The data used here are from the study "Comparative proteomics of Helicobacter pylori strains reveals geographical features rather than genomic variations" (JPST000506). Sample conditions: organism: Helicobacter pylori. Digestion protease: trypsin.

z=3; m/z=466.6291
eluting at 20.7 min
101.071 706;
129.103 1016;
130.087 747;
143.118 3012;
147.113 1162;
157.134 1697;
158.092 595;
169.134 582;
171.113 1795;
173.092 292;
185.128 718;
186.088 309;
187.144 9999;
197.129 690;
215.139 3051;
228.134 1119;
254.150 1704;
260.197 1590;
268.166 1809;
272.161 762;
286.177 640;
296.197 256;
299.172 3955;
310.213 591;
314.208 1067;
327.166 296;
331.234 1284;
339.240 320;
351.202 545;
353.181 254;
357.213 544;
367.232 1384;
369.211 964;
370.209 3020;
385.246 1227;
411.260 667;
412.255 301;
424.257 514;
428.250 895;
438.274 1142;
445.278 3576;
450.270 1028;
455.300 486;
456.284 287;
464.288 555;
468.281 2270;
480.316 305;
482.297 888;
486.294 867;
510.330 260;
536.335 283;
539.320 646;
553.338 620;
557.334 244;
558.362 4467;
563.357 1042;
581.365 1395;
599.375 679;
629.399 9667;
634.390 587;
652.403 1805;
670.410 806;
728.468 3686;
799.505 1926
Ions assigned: 147.113 = y1 +K, 260.197 = y2 +L, 331.234 = y3 +A, 445.278 = y4 +N, 558.362 = y5 +L, 629.399 = y6 +A, 728.468 = y7 +V, 799.505 = y8 +A, 215.139 = b2 +TL, 314.208 = b3 +V, 385.246 = b4 +A, 486.294 = b5 +T, 599.375 = b6 +L, 670.410 = b7 +A, 129.103 = y1-H2O, 130.087 = y1-NH3, 428.250 = y4-NH3, 197.129 = b2-H2O, 296.197 = b3-H2O, 367.232 = b4-H2O, 468.281 = b5-H2O, 581.365 = b6-H2O, 652.403 = b7-H2O, 187.144 = a2, 143.118 = internal-VA-CO, 157.134 = internal-LA-CO, 158.092 = internal-NA-CO, 171.113 = internal-VA, 173.092 = internal-AT, 185.128 = internal-LA, 186.088 = internal-NA, 228.134 = internal-LN, 254.150 = internal-VAT-H2O, 268.166 = internal-ATL-H2O, 272.161 = internal-VAT, 286.177 = internal-ATL, 299.172 = internal-ALN, 357.213 = internal-ATLA, 370.209 = internal-ALNA, 412.255 = internal-LNAL
Ranking:
1. TLVATLAVALNALK | 99%
PTMs: none
Calculated mass: 1396.8654 Da
Intensity explained: 85%
Cleavages seen: 12 of 13
From protein: Protein translocase subunit SecA (secA, O25475)
Stretches of unproven order: T1-L2